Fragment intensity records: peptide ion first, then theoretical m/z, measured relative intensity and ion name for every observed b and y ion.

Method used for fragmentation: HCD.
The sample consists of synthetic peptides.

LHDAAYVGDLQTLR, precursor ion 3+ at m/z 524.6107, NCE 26
175.119: 0.07 y(1)+; 251.150: 0.03 b(2)+; 259.158: 0.03 y(4)++
288.203: 0.06 y(2)+; 315.700: 0.09 y(5)++; 336.161: 0.04 b(6)++
366.177: 0.02 b(3)+; 373.214: 0.02 y(6)++; 385.695: 0.08 b(7)++
389.251: 0.30 y(3)+; 401.725: 0.03 y(7)++; 414.206: 0.03 b(8)++
437.214: 0.03 b(4)+; 451.259: 0.07 y(8)++; 471.719: 0.07 b(9)++
508.251: 0.25 b(5)+; 517.309: 0.53 y(4)+; 528.261: 0.01 b(10)++
630.393: 0.22 y(5)+; 642.815: 0.01 b(12)++; 671.315: 1.00 b(6)+
745.420: 0.19 y(6)+; 770.383: 0.17 b(7)+; 802.442: 0.81 y(7)+
827.405: 0.05 b(8)+; 901.510: 0.06 y(8)+; 942.432: 0.26 b(9)+
1055.516: 0.02 b(10)+

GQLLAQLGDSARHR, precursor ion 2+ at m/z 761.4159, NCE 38
175.119: 0.55 y(1)+; 186.087: 1.00 b(2)+; 299.171: 0.74 b(3)+
312.178: 0.15 y(2)+; 412.255: 0.05 b(4)+; 456.244: 0.04 y(8)++
483.293: 0.08 b(5)+; 555.792: 0.09 y(10)++; 611.351: 0.05 b(6)+
612.334: 0.05 y(11)++; 626.348: 0.29 y(5)+; 668.876: 0.06 y(12)++
798.397: 0.12 y(7)+; 911.481: 0.07 y(8)+; 1039.539: 0.06 y(9)+
1110.576: 0.09 y(10)+; 1210.654: 0.08 b(12)+; 1223.660: 0.04 y(11)+
1347.713: 0.06 b(13)+

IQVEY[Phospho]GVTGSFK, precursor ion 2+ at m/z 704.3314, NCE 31
147.113: 0.22 y(1)+; 242.150: 1.00 b(2)+; 294.181: 0.07 y(2)+
341.218: 0.14 b(3)+; 381.213: 0.08 y(3)+; 438.235: 0.22 y(4)+
470.261: 0.03 b(4)+; 534.226: 0.07 y(9)++; 539.282: 0.33 y(5)+
583.760: 0.12 y(10)++; 638.351: 0.03 y(6)+; 695.372: 0.24 y(7)+
938.402: 0.32 y(8)+; 1067.444: 0.37 y(9)+; 1166.513: 0.99 y(10)+

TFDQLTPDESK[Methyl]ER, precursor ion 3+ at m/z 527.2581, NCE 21
249.123: 0.16 b(2)+; 331.677: 0.01 y(5)++; 364.150: 0.04 b(3)+
437.717: 0.06 y(7)++; 488.241: 0.16 y(8)++; 492.209: 0.02 b(4)+
544.783: 0.14 y(9)++; 605.293: 0.02 b(5)+; 608.812: 0.12 y(10)++
666.326: 1.00 y(11)++; 739.860: 0.05 y(12)++; 874.427: 0.02 y(7)+

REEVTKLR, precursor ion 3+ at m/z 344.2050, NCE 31
175.119: 0.36 y(1)+; 208.653: 0.04 y(3)++; 259.176: 0.10 y(4)++
286.151: 0.26 b(2)+; 288.203: 0.49 y(2)+; 308.711: 0.03 y(5)++
415.194: 1.00 b(3)+; 416.298: 0.48 y(3)+; 437.753: 0.01 y(7)++
514.262: 0.29 b(4)+; 517.346: 0.50 y(4)+; 615.310: 0.05 b(5)+
616.414: 0.02 y(5)+; 743.405: 0.01 b(6)+